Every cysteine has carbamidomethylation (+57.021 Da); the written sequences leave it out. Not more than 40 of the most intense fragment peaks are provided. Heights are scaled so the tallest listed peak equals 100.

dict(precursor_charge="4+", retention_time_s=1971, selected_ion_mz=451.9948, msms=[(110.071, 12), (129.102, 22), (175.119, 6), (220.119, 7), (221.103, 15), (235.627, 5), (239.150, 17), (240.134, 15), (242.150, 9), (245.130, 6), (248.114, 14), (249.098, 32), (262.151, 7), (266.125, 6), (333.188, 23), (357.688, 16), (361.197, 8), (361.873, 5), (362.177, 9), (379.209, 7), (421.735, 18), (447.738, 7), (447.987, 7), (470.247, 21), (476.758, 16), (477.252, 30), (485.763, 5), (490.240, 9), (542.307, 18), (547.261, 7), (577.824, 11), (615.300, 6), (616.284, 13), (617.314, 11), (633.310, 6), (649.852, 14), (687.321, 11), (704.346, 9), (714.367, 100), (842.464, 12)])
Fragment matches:
175.12  y1
262.15  y2
333.19  y3
470.25  y4
235.63  y4(2+)
617.31  y5
714.37  y6
357.69  y6(2+)
842.46  y7
421.74  y7(2+)
485.76  y8(2+)
542.31  y9(2+)
361.87  y9(3+)
577.82  y10(2+)
649.85  y12(2+)
266.13  b2
379.21  b3
476.76  y8-18(2+)
477.25  y8-17(2+)
248.11  b2-18
249.10  b2-17
361.20  b3-18
490.24  b4-17
245.13  b4-18(2+)
547.26  b5-17
633.31  b6-18
704.35  b7-18
447.74  prec-17(4+)
242.15  int LQ
110.07  Imm-H
447.99  prec-17(4+) isotope
Suggested sequence: QHLQGSALQKPFHASR
Assignment confidence: 99%
PTMs: none; Molecular formula: C79H125N27O22; Calculated monoisotopic mass: 1803.9492 Da; Mass error: +0.5 ppm; Explained intensity: 80%; Backbone bonds with an ion: 13 of 15; Source protein: Coiled-coil domain-containing protein 22 (CCDC22, O60826); Observed mass: 1803.950 Da; Order not shown by the fragments: Q1-H2, G5-S6

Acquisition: The specimen is from Homo sapiens. Fragmentation = HCD.